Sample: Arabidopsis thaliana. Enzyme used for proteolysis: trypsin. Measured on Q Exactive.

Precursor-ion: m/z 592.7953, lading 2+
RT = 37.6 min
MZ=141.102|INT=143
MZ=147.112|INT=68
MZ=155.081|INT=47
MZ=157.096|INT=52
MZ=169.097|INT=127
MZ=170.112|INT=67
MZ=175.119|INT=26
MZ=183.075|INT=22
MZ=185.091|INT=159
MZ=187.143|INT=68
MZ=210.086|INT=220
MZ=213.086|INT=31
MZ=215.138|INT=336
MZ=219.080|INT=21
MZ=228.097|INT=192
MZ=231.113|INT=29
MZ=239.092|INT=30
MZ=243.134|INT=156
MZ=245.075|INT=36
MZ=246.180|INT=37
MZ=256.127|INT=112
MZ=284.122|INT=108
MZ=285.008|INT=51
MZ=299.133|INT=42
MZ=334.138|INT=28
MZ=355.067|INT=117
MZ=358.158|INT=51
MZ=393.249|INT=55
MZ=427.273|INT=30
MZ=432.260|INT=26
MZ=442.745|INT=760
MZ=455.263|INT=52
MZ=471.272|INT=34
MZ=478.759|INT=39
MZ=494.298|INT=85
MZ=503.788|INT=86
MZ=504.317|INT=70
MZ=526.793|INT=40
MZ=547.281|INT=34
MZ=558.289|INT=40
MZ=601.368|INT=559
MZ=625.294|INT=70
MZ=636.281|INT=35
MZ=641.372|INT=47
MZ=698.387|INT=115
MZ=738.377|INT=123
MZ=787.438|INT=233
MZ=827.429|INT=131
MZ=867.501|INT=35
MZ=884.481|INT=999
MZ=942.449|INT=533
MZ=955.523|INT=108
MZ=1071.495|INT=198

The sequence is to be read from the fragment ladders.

Precursor m/z 592.7953 at 2+ works out to 1183.576 Da neutral mass.

Starting from water plus a proton (19.018), the y series reads from the C-terminus:
y1 147.112: +128.094 = K
y2 246.180: +99.068 = V
y3 393.249: +147.069 = F
y4 494.298: +101.049 = T
y5 641.372: +147.074 = F
y6 698.387: +57.015 = G
y7 827.429: +129.042 = E
y8 942.449: +115.020 = D
y9 1071.495: +129.046 = E
The gap from the last y ion to the whole peptide (MH+) is 113.09, which corresponds to L/I

b series, reading in from the N-terminus, initial value a proton (1.007):
b2 243.134: +242.127 = a mass that would fit E + L/I, or K + N
b3 358.158: +115.024 = D

The peptide assignment is LEDEGFTFVK, for which the calculated mass is 1183.576 Da. Note that the steps do not separate L from I.

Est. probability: 99%
Identified fragments:
147.112,y1
215.138,a2
243.134,b2
246.180,y2
334.138,internal EGF
358.158,b3
393.249,y3
494.298,y4
641.372,y5
698.387,y6
827.429,y7
942.449,y8
1071.495,y9